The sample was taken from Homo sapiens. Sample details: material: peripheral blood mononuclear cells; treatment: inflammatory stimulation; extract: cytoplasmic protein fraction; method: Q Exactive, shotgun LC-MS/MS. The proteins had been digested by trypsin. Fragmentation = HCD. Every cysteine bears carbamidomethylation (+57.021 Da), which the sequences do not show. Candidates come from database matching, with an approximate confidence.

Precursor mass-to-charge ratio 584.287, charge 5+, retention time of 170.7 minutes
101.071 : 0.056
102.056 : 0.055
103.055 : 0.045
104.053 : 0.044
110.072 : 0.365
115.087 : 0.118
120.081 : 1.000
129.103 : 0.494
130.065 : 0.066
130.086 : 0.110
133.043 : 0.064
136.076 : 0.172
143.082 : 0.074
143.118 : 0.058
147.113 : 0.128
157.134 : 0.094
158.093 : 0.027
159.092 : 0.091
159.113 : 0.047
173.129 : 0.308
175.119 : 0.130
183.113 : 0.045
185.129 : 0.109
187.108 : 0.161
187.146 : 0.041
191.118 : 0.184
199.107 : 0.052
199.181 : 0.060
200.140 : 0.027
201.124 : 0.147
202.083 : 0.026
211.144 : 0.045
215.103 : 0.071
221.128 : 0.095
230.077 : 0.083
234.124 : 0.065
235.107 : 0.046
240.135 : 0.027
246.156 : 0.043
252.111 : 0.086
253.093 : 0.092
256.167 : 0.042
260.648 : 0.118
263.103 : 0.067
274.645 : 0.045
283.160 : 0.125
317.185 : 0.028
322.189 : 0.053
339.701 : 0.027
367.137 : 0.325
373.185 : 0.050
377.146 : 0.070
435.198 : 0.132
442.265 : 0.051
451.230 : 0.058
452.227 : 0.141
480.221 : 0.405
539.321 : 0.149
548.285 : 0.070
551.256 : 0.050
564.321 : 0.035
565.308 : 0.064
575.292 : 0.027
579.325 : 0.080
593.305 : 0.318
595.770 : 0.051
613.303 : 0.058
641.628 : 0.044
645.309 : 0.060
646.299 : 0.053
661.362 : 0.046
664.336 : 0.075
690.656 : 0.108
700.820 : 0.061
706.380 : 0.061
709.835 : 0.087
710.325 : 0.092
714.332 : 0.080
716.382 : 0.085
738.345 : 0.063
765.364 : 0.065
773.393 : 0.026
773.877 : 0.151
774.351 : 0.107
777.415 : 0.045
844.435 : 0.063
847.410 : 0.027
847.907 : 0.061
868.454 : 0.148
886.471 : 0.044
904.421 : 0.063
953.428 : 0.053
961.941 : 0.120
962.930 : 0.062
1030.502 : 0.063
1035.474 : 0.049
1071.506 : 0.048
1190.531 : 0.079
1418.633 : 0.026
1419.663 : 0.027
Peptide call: GGHDIILAAFDNFKEVCGEQHRFEK
Reliability: 99%
PTMs: only the fixed ones
Calculated mass: 2916.3977 Da
Matched intensity: 60%
Bonds covered: 19 of 24
Protein's organism: Homo sapiens
Measured neutral mass: 2916.399 Da
Residues the ladder does not order: G1-H3, G18-E19, R22-E24
Fragment assignments: y1 (147.113), y4 (579.325), y5 (716.382), y6 (844.435), y8 (1030.502), y9 (1190.531), y9^2 (595.770), y10^2 (645.309), y11 (1418.633), y11^2 (709.835), y12^2 (773.877), y13^2 (847.410), y14^2 (904.421), y15^2 (961.941), y15^3 (641.628), y16^2 (1035.474), y16^3 (690.656), y17^3 (714.332), b3 (252.111), b4 (367.137), b5 (480.221), b6 (593.305), b7 (706.380), b8 (777.415), y1-18 (129.103), y1-17 (130.086), y11-18^2 (700.820), y12-17^2 (765.364), y15-17^2 (953.428), b6-18 (575.292), a5 (452.227), a6 (565.308), int. AA-28 (115.087), int. AA (143.082), int. LA-28 (157.134), int. LA (185.129), int. DN-28 (202.083), int. DN (230.077), int. FD-28 (235.107), int. HD (253.093), int. LAA (256.167), int. FD (263.103), int. FDN (377.146), imm Q (101.071), imm E (102.056), imm H (110.072), imm F (120.081), imm C(cam) (133.043)